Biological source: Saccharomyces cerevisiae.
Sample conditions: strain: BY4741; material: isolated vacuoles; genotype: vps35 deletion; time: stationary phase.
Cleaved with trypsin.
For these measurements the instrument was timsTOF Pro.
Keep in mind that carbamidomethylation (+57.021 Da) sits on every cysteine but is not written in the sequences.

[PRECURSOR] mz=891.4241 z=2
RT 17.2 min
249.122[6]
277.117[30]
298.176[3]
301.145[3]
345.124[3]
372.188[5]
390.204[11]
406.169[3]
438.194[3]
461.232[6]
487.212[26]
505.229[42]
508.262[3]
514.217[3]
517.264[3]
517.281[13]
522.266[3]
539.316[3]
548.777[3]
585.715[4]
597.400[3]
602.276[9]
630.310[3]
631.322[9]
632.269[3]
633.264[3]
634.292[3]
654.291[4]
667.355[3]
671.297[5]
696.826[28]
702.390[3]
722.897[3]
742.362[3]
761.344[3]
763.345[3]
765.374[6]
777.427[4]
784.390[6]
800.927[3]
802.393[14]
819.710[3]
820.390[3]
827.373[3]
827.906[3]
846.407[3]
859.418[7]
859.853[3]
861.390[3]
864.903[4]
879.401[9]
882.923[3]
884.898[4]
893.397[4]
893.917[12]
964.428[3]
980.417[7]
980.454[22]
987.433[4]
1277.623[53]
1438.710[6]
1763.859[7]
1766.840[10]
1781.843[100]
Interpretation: EFIDPSITTM(ox)NPAMAK
Conf.: firm
Modified residues: oxidation on M10; Calculated mass: 1780.8376 Da; Backbone bonds with an ion: 8 of 15; Protein match: Lysophosphatidic acid:oleoyl-CoA acyltransferase 1 (LOA1, Q06508); Protein positions: 191-206; Order not shown by the fragments: E1-F2, S6-I7, T9-M10, P12-K16
Peak annotations: p at 1781.843; y12 at 1277.623; b4 at 505.229; b2 at 277.117; y13^2 at 696.826; b4-18 at 487.212; y9 at 980.454; b7 at 802.393; y5 at 517.281; b3 at 390.204; y8 at 879.401; y6 at 631.322; b5 at 602.276; a2 at 249.122; b7-18 at 784.390; b3-18 at 372.188; b6-18 at 671.297; PSI internal at 298.176; y12-18^2 at 630.310; p-17^2 at 882.923; y8-18 at 861.390